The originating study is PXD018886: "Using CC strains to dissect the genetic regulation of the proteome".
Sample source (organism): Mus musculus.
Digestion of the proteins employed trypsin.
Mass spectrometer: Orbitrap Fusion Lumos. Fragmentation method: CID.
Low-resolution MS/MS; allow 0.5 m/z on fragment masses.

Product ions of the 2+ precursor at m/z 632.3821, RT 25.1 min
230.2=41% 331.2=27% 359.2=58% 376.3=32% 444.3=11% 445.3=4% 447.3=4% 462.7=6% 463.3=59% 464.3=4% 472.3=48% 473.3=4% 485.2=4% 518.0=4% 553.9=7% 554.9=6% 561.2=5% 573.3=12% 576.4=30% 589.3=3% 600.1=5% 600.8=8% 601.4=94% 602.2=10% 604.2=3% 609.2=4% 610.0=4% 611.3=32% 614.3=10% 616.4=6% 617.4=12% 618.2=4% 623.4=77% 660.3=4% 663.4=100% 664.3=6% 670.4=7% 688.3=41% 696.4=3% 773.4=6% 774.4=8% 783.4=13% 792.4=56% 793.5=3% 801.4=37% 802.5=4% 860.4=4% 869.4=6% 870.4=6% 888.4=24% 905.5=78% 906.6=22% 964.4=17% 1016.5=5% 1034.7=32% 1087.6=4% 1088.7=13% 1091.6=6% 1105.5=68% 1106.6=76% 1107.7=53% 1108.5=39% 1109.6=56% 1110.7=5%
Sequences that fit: {"[TMT6plex]-ELESLSK[TMT6plex]": "very strong, 99%"}
Theoretical neutral mass: 1262.7488 Da | Bonds covered: 6 of 6 | Protein match: Ubiquitin/ISG15-conjugating enzyme E2 L6 (Ube2l6, Q9QZU9) | Residues: 10-16 | Organism: Mus musculus | Residues whose order the peaks leave open: none
Labelled peaks:
230.2=41% [none] 331.2=27% [a1] 359.2=58% [b1] 376.3=32% [y1] 444.3=11% [a2] 445.3=4% [none] 447.3=4% [none] 462.7=6% [none] 463.3=59% [y2] 464.3=4% [y2 isotope] 472.3=48% [b2] 473.3=4% [b2 isotope] 485.2=4% [none] 518.0=4% [none] 553.9=7% [none] 554.9=6% [none] 561.2=5% [none] 573.3=12% [a3] 576.4=30% [y3] 589.3=3% [none] 600.1=5% [none] 600.8=8% [none] 601.4=94% [b3] 602.2=10% [b3 isotope] 604.2=3% [none] 609.2=4% [none] 610.0=4% [none] 611.3=32% [none] 614.3=10% [none] 616.4=6% [none] 617.4=12% [none] 618.2=4% [none] 623.4=77% [prec-H2O 2+] 660.3=4% [none] 663.4=100% [y4] 664.3=6% [y4 isotope] 670.4=7% [b4-H2O] 688.3=41% [b4] 696.4=3% [none] 773.4=6% [a5] 774.4=8% [y5-H2O] 783.4=13% [b5-H2O] 792.4=56% [y5] 793.5=3% [y5 isotope] 801.4=37% [b5] 802.5=4% [b5 isotope] 860.4=4% [none] 869.4=6% [none] 870.4=6% [b6-H2O] 888.4=24% [b6] 905.5=78% [y6] 906.6=22% [y6 isotope] 964.4=17% [none] 1016.5=5% [none] 1034.7=32% [none] 1087.6=4% [none] 1088.7=13% [none] 1091.6=6% [none] 1105.5=68% [none] 1106.6=76% [none] 1107.7=53% [none] 1108.5=39% [none] 1109.6=56% [none] 1110.7=5% [none]